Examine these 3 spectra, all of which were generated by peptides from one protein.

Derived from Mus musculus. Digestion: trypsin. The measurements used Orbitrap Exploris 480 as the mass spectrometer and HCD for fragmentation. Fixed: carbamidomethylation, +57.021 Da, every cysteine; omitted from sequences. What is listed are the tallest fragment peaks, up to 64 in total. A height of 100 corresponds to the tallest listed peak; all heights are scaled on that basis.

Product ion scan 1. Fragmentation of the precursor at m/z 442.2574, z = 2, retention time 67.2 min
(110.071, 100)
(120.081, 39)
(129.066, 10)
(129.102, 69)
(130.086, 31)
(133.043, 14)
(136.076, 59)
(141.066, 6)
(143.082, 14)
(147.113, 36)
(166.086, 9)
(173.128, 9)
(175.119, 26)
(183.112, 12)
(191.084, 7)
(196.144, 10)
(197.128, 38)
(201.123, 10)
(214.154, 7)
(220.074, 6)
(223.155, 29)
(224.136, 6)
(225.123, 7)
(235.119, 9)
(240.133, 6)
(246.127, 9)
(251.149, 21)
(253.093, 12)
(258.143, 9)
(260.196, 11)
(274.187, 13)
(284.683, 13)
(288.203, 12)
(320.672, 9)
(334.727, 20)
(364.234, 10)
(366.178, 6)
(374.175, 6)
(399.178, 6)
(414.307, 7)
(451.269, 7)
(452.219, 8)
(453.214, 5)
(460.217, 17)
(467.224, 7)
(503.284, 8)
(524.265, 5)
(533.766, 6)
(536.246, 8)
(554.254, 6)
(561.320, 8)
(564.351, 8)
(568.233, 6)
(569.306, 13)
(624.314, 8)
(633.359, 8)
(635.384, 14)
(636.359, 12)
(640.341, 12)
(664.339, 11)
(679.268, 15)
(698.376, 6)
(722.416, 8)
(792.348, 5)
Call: HIIMELK
Certainty: good
Close rivals: n/a
Explained peaks:
147.113 → y1
260.196 → y2
633.359 → y5
251.149 → b2
364.234 → b3
624.314 → b5
129.102 → y1-H2O
130.086 → y1-NH3
223.155 → a2
374.175 → IME internal
110.071 → imm H

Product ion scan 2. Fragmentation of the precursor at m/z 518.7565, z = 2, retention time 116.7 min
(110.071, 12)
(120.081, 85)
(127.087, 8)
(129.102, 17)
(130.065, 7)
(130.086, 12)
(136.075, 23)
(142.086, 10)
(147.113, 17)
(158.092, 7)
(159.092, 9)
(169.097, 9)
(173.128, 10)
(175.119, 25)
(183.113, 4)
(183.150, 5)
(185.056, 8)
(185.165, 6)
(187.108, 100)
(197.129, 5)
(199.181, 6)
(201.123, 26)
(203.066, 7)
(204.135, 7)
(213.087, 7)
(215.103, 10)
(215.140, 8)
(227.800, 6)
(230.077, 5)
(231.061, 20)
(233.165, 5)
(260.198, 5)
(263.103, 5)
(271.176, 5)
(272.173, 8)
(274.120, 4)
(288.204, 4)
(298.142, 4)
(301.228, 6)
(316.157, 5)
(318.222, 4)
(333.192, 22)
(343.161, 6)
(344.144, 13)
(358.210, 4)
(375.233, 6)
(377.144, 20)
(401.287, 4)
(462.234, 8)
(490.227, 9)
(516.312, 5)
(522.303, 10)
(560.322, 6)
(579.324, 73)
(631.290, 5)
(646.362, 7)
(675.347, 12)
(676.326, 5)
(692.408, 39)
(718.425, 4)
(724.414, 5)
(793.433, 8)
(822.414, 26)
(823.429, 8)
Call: DVFDNLWK
Certainty: firm
Close rivals: n/a
Explained peaks:
147.113 → y1
333.192 → y2
560.322 → y4
675.347 → y5
822.414 → y6
215.103 → b2
129.102 → y1-H2O
130.086 → y1-NH3
187.108 → a2
343.161 → DNL internal
377.144 → FDN internal
490.227 → FDNL internal
120.081 → imm F
159.092 → imm W
Likely interfering peptide: DDLLGFSLR [z=2] - y1 175.119, b2 231.061, y2 288.204, b3 344.144, y3 375.233, y4 522.303, y5 579.324, y6 692.408

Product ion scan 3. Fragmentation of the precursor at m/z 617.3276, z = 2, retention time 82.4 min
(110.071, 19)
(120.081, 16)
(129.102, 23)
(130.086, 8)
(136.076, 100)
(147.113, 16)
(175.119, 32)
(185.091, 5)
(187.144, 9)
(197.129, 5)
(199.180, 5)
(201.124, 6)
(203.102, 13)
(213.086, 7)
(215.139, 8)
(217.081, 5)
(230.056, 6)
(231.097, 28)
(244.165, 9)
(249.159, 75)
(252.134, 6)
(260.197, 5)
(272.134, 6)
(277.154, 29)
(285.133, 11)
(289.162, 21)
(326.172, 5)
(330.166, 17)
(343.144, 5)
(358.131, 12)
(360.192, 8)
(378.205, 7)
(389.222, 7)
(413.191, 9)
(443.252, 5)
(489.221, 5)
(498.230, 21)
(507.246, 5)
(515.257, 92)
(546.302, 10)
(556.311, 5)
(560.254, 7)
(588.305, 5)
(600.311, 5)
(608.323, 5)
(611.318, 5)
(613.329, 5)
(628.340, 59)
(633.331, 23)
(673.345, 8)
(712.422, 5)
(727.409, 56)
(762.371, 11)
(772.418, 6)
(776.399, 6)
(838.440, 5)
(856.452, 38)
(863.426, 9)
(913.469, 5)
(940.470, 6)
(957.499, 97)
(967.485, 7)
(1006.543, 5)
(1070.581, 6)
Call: YLTEVLPENR
Certainty: firm
Close rivals: n/a
Explained peaks:
175.119 → y1
289.162 → y2
515.257 → y4
628.340 → y5
727.409 → y6
856.452 → y7
957.499 → y8
1070.581 → y9
277.154 → b2
378.205 → b3
507.246 → b4
272.134 → y2-NH3
498.230 → y4-NH3
611.318 → y5-NH3
838.440 → y7-H2O
940.470 → y8-NH3
360.192 → b3-H2O
588.305 → b5-H2O
249.159 → a2
608.323 → precursor-H2O 2+
187.144 → LT-CO internal
197.129 → LT-H2O internal
203.102 → TE-CO internal
213.086 → TE-H2O internal
215.139 → LT internal
231.097 → TE internal
330.166 → TEV internal
443.252 → LTEV internal
136.076 → imm Y
Likely interfering peptide: FHQFLVSETESGNISR [z=3] - b2 285.133, b3 413.191, y5 546.302, y6 633.331, b5 673.345, y7 762.371, b6 772.418, y8 863.426

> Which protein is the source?
Kinetochore-associated protein 1 (Kntc1, Q8C3Y4).